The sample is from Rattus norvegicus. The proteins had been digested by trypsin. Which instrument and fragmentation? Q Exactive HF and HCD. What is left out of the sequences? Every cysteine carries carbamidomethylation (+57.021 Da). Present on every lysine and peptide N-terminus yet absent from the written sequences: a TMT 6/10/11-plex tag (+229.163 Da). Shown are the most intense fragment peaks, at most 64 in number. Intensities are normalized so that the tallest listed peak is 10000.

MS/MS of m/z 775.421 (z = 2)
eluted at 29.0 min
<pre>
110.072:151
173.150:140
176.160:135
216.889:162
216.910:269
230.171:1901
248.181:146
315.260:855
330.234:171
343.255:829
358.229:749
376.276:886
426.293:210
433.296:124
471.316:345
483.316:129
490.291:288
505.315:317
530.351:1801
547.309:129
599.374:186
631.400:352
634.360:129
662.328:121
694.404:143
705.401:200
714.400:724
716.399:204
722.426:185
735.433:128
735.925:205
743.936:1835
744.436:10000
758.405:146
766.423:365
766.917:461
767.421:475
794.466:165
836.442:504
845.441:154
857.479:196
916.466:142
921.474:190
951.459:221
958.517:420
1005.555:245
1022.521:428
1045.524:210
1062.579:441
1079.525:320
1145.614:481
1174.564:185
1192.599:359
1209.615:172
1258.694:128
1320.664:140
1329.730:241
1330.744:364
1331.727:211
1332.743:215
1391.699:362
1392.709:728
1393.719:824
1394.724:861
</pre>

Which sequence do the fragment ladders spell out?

For the precursor at m/z 775.421 in charge state 2+, the neutral mass is 1548.827 Da.

Reading from the C-terminal end, the y series starts at water plus a proton (19.018):
y1 376.276: +357.258 = K(+229.16)
y2 505.315: +129.039 = E
y3 634.360: +129.045 = E
y4 705.401: +71.041 = A
y5 836.442: +131.041 = M
y6 951.459: +115.017 = D
y7 1079.525: +128.066 = Q
y8 1192.599: +113.074 = L/I
Whole peptide (MH+) minus the last y ion: 357.24 = Q with the terminal +229.16

The b series is read from the N-terminus and starts from a proton (1.007):
b1 358.229: +357.222 = Q with the terminal +229.16
b2 471.316: +113.087 = L/I
b3 599.374: +128.058 = Q
b4 714.400: +115.026 = D
b5 845.441: +131.041 = M
b6 916.466: +71.025 = A
b7 1045.524: +129.058 = E
b8 1174.564: +129.040 = E
How far from the last b ion to MH+ minus water? 357.26 = K(+229.16)

We match the spectrum to QIQDMAEEK, calculated mass 1548.822 Da. Telling L from I takes more than these masses.

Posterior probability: 0.99
Ions assigned:
230.171 → cleaved tag
330.234 → a1
358.229 → b1
376.276 → y1
471.316 → b2
505.315 → y2
599.374 → b3
634.360 → y3
705.401 → y4
714.400 → b4
766.423 → p-18^2
766.917 → p-17^2
767.421 → p-17^2 iso1
836.442 → y5
845.441 → b5
916.466 → b6
951.459 → y6
1045.524 → b7
1079.525 → y7
1174.564 → b8
1192.599 → y8